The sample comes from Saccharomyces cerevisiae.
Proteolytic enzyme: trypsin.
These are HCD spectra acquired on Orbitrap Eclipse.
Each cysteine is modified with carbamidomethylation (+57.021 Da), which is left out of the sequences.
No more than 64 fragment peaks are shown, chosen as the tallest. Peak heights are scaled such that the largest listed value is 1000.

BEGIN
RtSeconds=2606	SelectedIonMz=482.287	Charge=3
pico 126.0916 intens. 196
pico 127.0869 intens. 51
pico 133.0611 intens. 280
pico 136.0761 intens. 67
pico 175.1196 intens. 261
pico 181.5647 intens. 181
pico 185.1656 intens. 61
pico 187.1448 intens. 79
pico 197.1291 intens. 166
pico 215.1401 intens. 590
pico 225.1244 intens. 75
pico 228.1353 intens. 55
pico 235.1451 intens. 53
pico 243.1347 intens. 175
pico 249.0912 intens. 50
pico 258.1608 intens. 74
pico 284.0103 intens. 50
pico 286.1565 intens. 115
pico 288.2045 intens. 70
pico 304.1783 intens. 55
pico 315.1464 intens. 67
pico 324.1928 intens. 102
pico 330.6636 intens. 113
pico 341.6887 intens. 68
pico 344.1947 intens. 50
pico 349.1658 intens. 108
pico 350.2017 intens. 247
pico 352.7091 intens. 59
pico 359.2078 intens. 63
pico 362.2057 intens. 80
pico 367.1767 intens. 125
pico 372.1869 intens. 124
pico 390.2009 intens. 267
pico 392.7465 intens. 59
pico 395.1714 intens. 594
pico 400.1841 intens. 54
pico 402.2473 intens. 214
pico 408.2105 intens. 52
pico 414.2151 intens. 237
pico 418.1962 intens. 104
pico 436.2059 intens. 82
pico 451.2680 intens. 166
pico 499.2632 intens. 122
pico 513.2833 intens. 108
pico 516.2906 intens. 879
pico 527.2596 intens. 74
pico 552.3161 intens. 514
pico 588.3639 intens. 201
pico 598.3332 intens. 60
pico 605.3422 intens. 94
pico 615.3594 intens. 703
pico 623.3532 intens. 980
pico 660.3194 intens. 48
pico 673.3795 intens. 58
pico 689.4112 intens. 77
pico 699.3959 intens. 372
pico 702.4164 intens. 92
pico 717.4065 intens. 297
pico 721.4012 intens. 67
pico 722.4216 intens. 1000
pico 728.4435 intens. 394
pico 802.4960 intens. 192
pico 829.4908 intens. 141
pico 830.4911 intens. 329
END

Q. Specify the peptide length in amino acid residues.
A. Its length is 12 residues.

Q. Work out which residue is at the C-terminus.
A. It is arginine (R).

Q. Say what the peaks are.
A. 126.0916 -> immonium K(ac)-NH3, 175.1196 -> y1, 304.1783 -> b2, 350.2017 -> b6-H2O^2, 359.2078 -> b6^2, 402.2473 -> y3, 499.2632 -> y4-NH3, 516.2906 -> y4, 598.3332 -> y5-NH3, 615.3594 -> y5, 689.4112 -> a6, 699.3959 -> b6-H2O, 717.4065 -> b6, 728.4435 -> y6, 802.4960 -> a7, 829.4908 -> y7, 830.4911 -> b7

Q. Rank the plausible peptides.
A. RFVNVTLVNGK[+42.0106]R - confident, 99%

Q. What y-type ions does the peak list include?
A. y1, y3, y4, y5, y6 and y7.

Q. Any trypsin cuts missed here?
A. 1, on the C-terminal side of R1.

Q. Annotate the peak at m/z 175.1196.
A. m/z 175.1196 corresponds to y1, i.e. the last residue (R), charge 1+.